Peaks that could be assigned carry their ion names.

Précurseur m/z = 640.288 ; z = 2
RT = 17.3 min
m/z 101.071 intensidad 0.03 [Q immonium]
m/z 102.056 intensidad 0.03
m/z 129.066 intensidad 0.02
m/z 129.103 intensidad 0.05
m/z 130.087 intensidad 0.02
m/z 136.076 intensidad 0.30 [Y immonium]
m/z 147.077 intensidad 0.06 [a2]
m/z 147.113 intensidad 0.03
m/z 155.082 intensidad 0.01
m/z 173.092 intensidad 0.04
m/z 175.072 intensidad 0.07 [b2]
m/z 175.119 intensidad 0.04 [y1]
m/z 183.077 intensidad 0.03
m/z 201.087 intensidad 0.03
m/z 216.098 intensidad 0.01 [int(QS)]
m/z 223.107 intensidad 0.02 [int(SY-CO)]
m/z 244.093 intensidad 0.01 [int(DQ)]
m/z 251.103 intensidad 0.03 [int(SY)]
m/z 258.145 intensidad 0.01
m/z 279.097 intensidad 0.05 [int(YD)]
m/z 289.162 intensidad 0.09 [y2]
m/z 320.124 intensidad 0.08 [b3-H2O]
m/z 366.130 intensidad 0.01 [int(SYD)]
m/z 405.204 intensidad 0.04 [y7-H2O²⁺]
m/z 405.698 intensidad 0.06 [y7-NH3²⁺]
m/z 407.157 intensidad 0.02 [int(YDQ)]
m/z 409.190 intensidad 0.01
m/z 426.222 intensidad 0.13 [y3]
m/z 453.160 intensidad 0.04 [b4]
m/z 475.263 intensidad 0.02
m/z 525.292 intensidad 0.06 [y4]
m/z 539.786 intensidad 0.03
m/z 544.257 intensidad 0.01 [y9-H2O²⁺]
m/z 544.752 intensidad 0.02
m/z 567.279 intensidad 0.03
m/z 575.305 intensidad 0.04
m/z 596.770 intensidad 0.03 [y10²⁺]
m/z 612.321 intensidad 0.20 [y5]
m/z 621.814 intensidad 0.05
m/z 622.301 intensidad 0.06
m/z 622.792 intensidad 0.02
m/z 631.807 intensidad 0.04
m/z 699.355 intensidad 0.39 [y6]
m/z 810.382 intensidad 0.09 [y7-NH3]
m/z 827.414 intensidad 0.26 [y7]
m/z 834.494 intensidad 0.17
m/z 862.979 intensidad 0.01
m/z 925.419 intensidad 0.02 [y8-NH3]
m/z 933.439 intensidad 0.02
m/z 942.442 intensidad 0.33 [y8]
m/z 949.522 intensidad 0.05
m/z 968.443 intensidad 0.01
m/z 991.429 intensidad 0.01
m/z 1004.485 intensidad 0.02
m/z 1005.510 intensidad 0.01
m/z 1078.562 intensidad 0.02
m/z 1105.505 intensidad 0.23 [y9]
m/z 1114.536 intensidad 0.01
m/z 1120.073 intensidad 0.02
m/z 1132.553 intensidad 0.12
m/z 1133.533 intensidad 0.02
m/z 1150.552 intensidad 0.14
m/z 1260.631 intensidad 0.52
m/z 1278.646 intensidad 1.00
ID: SSYDQSSVHNR (99%)
Chemical formula: C51H78N18O21
Share of listed intensity explained: 50%
Backbone bonds with an ion: 10 of 10
Protein match: Ubiquitin-associated protein 2 (UBAP2, Q5T6F2)
Protein positions: 615-625
Neutral mass: 1278.561 Da

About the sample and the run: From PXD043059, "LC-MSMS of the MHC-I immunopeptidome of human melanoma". Origin (species): Homo sapiens. Experimental condition: extract: MHC class I immunoprecipitated peptides. No protease digestion was performed before the peptides were measured. Instrument = orbitrap.